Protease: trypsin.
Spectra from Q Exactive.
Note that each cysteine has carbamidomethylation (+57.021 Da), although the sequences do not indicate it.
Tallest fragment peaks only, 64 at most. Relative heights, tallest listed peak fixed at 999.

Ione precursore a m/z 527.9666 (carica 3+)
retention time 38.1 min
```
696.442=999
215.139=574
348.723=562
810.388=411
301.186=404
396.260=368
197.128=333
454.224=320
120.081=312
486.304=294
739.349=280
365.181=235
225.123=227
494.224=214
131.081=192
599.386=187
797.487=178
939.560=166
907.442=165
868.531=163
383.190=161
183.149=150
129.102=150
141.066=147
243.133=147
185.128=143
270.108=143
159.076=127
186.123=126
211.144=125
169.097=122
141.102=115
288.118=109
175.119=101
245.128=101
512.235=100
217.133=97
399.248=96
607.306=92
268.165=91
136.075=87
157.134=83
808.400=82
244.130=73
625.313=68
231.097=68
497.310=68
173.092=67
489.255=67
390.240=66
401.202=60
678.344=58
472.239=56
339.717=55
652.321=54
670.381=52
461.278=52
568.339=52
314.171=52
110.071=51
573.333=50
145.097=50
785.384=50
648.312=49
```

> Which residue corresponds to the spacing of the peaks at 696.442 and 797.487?
The peaks are 101.045 apart, matching threonine (T) with residue mass 101.048.

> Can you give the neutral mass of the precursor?
1580.878 Da = 3 × (m/z − 1.00728).

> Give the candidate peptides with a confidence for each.
  ELGTELAATPLGKPGK (very strong, 99%)

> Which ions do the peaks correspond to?
y1-H2O = 129.102; internal GT-CO = 131.081; internal GT-H2O = 141.066; internal AT-CO = 145.097; internal LA-CO = 157.134; internal GT = 159.076; internal AT = 173.092; internal PL-CO = 183.149; internal LA = 185.128; y2-H2O = 186.123; internal PL = 211.144; a2 = 215.139; b2-H2O = 225.123; internal TE = 231.097; b2 = 243.133; internal AAT = 244.130; internal PLG = 268.165; internal GTE-H2O = 270.108; internal GTE = 288.118; y3 = 301.186; internal ELA = 314.171; y7++ = 348.723; b4-H2O = 383.190; y8-H2O++ = 390.240; internal PLGK = 396.260; y8++ = 399.248; b4 = 401.202; y10-H2O++ = 461.278; y5 = 486.304; b5-H2O = 512.235; y6 = 599.386; b6-H2O = 625.313; y14++ = 670.381; y7 = 696.442; y8 = 797.487; y9 = 868.531; y10 = 939.560

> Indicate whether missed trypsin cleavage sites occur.
None were missed.

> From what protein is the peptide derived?
ACT domain-containing protein (RAM_08490, A0A9R0NT42), residues 170 to 185.

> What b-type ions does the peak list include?
b2 and b4.

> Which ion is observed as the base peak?
What appears at m/z 696.442 is y7, namely the last 7 residues (PLGKPGK), charge 1+.